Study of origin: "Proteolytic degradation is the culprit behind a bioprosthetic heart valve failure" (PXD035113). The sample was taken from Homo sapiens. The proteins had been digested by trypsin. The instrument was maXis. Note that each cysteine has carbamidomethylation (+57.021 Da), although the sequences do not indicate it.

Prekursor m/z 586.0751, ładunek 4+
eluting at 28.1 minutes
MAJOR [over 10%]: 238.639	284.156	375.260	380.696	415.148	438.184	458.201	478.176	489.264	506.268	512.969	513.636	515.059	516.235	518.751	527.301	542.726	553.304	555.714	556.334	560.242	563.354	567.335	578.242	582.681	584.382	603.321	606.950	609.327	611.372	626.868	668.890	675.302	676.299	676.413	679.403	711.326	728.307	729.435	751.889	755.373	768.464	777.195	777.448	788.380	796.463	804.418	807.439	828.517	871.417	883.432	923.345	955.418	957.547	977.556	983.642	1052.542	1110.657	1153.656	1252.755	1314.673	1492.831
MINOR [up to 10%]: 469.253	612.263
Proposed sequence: LFDSDPITVTVPVEVSRKNPK
Confidence in the match: fairly high
Mods: none
Chemical formula: C105H173N27O33
Calculated mass: 2340.2689 Da
Backbone bonds with an ion: 8 of 20
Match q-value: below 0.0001
Taxon: Homo sapiens
Order not shown by the fragments: L1-D5, T8-T10, P12-V13, S16-K21
Fragment assignments:
y6: 729.44
y7: 828.52
y8: 957.55
y10: 1153.66
y11: 1252.76
y11(2+): 626.87
y14(2+): 777.45
y15(3+): 556.33
b5: 578.24
b6: 675.30
b7: 788.38
y12-NH3(2+): 668.89
y14-H2O(2+): 768.46
b5-H2O: 560.24
b8-H2O: 871.42
internal DSDP: 415.15
internal PITVTV: 611.37